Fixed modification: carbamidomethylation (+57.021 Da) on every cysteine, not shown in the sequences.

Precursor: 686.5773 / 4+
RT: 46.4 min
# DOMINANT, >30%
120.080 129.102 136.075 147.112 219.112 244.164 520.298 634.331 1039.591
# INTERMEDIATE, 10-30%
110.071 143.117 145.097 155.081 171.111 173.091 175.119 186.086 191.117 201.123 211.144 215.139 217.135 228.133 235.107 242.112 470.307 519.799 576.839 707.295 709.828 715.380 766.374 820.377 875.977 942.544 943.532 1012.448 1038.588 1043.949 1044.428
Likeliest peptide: ATLKPEGQQALDQLYTQLSNM(ox)DPK + a calcium ion in place of two protons (+37.947 Da) (site open) [40%]
Precursor neutral mass: 2742.280 Da
Assigned peaks: {"147.112": "y1", "244.164": "y2", "707.295": "y6", "820.377": "y7", "173.091": "b2", "709.828": "b13^2", "766.374": "b14^2", "129.102": "y1-H2O", "1043.949": "y18-NH3^2", "155.081": "b2-H2O", "145.097": "a2", "136.075": "imm. Y"}

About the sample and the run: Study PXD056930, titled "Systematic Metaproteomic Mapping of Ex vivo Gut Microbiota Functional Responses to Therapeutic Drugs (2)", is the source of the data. Sample details: organism: human gut metagenome; material: feces (ex vivo cultured gut microbiota). Protease: trypsin. Recorded with HCD fragmentation (instrument: Orbitrap Exploris 480).